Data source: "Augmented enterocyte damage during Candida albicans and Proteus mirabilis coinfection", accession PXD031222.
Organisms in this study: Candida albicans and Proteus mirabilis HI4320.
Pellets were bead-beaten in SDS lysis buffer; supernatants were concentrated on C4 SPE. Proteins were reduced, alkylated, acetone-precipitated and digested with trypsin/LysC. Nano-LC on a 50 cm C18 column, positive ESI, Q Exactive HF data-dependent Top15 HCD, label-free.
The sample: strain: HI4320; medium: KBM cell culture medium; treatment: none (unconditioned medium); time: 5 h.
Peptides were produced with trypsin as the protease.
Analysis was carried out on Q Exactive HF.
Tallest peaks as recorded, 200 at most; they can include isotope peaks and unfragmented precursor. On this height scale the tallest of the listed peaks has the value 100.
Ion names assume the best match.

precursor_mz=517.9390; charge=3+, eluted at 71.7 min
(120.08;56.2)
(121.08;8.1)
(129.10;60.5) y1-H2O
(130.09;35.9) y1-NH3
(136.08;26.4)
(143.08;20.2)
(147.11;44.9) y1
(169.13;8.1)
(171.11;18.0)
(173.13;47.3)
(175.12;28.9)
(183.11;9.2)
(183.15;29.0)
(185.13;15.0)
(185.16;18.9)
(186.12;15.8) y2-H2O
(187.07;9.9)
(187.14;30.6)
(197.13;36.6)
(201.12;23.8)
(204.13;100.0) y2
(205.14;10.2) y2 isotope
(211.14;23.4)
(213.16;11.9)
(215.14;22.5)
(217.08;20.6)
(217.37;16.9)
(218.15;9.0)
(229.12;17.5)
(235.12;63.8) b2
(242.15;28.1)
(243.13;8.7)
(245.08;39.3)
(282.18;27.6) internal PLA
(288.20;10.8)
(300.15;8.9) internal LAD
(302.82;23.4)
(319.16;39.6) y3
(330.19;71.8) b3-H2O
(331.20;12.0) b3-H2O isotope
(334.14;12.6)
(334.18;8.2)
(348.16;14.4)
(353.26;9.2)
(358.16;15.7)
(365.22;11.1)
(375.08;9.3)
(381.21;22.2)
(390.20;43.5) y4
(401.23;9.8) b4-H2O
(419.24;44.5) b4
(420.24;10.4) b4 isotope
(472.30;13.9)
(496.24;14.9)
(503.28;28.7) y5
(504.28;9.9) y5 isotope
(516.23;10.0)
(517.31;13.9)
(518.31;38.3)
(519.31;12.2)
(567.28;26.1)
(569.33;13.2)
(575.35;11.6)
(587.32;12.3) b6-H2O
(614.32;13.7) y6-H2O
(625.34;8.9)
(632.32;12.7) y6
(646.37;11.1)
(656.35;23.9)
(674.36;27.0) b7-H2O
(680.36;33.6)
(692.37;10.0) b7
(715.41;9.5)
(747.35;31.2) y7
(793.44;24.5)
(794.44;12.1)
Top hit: HPLAVSSLDELADGK, probability 0.99
Theoretical neutral mass: 1550.7940 Da
Precursor mass error: +0.7 ppm
Backbone bonds with an ion: 10 of 14
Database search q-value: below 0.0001
Source protein: 2-oxoglutarate dehydrogenase E1 component (sucA, B4ESQ9)
Protein positions: 785-799
Organism: Proteus mirabilis
Measured neutral mass: 1550.795 Da